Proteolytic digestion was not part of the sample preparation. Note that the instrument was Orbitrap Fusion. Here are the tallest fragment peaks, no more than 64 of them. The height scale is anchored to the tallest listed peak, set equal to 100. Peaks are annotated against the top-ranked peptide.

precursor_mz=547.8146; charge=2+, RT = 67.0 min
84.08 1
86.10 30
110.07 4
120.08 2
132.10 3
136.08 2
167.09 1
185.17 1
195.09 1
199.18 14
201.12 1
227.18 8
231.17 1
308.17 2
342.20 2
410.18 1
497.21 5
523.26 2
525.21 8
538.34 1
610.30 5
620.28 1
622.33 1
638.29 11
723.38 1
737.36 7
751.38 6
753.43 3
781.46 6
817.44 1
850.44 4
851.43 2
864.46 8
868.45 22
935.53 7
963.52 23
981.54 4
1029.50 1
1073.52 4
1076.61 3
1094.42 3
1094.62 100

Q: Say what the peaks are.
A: 132.10 y1 +L, 231.17 y2 +V, 538.34 y5 +GHI, 753.43 y7 +SQ, 868.45 y8 +D, 981.54 y9 +L, 227.18 b2 +LL, 342.20 b3 +D, 751.38 b7, 864.46 b8 +I, 963.52 b9 +V, 850.44 y8-18, 851.43 y8-17, 199.18 a2, 723.38 a7, 935.53 a9, 1094.62 parent, 167.09 int GH-28, 195.09 int GH, 308.17 int GHI, 410.18 int SQGH, 86.10 imm. L/I, 110.07 imm. H

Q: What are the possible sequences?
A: LLDSQGHIVL, probability 99%